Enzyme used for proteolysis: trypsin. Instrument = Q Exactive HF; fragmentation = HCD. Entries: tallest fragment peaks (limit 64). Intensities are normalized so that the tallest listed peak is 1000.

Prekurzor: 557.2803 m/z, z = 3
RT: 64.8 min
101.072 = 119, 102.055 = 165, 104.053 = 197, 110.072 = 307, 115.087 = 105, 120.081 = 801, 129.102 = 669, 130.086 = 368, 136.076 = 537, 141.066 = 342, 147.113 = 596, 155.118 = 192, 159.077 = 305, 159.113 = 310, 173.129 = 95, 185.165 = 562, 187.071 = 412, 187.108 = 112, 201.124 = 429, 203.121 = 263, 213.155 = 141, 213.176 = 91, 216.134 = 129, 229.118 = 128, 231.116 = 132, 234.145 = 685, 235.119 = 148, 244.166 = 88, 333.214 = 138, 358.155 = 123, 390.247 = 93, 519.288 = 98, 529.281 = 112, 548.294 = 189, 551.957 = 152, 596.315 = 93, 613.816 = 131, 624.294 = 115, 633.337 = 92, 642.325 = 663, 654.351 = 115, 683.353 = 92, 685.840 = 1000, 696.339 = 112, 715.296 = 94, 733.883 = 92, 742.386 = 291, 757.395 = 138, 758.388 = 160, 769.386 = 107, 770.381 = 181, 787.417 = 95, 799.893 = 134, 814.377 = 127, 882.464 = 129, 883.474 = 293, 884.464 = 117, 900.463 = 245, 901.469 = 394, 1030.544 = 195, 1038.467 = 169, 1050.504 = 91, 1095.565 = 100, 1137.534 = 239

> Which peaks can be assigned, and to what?
- y1 +K, 147.11
- y2 +S, 234.15
- y3 +V, 333.21
- y10++, 548.29
- y11++ +M, 613.82
- y12++ +G, 642.33
- y13++ +S, 685.84
- y14++ +L, 742.39
- y15++ +D, 799.89
- b2 +AD, 187.07
- y1-H2O, 129.10
- y1-NH3, 130.09
- y2-H2O, 216.13
- a2, 159.08
- internal VS-CO, 159.11
- internal LS-CO, 173.13
- internal VS, 187.11
- internal LS, 201.12
- internal DL, 229.12
- imm M, 104.05
- imm F, 120.08

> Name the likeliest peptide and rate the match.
{"ADLSGMSGSRDLFVSK": "99%"}